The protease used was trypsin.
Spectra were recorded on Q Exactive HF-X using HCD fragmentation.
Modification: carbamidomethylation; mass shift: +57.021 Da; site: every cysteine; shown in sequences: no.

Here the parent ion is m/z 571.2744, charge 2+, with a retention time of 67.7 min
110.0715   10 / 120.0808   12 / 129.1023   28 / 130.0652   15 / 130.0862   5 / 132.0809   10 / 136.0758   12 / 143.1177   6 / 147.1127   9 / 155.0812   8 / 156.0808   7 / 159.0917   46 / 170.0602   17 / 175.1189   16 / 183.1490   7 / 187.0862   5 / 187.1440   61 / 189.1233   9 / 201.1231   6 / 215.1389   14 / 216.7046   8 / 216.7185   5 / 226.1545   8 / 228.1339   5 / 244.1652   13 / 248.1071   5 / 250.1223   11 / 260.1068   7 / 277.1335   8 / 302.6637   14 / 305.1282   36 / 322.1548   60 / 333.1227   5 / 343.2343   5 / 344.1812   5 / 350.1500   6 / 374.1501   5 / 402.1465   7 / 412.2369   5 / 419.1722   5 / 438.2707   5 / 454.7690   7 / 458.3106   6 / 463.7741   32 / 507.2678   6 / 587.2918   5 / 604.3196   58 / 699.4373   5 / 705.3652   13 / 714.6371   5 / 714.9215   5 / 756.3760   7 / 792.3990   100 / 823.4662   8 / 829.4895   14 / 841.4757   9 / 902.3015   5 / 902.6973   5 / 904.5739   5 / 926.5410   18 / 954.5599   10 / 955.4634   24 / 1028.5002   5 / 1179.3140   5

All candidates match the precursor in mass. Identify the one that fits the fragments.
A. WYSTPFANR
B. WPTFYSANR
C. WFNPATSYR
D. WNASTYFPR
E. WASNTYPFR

The answer is A. b and y ions matched to peaks: 8 for A, 2 for B, 2 for C, 2 for D and 2 for E.

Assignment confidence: 0.99
Marked peaks: F immonium (120.0808) | Y immonium (136.0758) | W immonium (159.0917) | y1 (175.1189) | y5^2+ (302.6637) | a2 (322.1548) | y6-18^2+ (344.1812) | b2 (350.1500) | b3-18 (419.1722) | y4 (507.2678) | y5-17 (587.2918) | y5 (604.3196) | y6 (705.3652) | y7 (792.3990) | y8 (955.4634)